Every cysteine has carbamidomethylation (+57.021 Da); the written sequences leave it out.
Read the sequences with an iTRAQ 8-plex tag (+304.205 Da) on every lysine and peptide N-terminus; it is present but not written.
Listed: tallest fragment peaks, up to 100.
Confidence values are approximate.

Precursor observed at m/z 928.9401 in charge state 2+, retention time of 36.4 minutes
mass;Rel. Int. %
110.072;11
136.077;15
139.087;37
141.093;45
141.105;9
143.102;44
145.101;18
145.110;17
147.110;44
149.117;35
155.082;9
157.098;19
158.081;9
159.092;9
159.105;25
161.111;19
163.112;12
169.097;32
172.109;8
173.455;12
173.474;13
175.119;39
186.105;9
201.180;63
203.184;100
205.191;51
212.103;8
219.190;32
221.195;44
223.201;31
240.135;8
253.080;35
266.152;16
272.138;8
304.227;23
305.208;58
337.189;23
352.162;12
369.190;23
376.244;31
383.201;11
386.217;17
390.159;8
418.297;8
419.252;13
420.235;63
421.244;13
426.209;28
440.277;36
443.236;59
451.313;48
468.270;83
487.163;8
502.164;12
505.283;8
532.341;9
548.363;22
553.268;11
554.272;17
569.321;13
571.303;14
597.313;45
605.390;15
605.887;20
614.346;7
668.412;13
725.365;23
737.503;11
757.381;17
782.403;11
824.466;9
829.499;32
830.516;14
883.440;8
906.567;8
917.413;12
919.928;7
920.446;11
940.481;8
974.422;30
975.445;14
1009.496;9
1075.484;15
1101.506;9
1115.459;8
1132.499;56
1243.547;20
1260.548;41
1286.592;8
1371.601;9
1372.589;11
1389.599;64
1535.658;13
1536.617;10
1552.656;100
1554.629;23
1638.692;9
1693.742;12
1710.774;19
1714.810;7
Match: YEQGTGCWQGPNR - confident
Formula: C72[13C]7H117N24[15N]O25S
Monoisotopic mass: 1855.8578 Da
Matched intensity: 33%
Backbone bonds with an ion: 11 of 12
Precursor neutral mass: 1855.866 Da
Labelled peaks:
ion	m/z
b(1)	468.270
y(12)	1389.599
y(4)	443.236
y(10)	1132.499
b(2)	597.313
y(11)	1260.548
y(1)	175.119
a(1)	440.277
y(8)	974.422
y(4)-NH3	426.209
b(3)	725.365
y(3)-NH3	369.190
y(11)-NH3	1243.547
y(3)	386.217
y(6)	757.381
y(5)-NH3	554.272
immonium Y	136.077
y(9)	1075.484
y(5)	571.303
a(2)	569.321
y(7)	917.413
b(4)	782.403
y(12)-NH3	1372.589
immonium W	159.092
y(12)-H2O	1371.601
b(6)	940.481
b(5)	883.440
y(10)-NH3	1115.459
y(2)-NH3	272.138
b(8)	1286.592
precursor-H2O^2+	919.928

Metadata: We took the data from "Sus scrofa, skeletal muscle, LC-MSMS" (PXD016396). The sample was obtained from Sus scrofa domesticus. Conditions of this sample: run type: fraction series; strain: Duroc x Landrace x Large White crossbred; material: longissimus dorsi skeletal muscle; multiplexed diets: control (1.31% lysine), lysine deficiency (0.83% lysine), lysine rescue, pooled reference; fraction: 12. Digestion enzyme: trypsin. Fragment spectra were generated by HCD and measured on Orbitrap Fusion.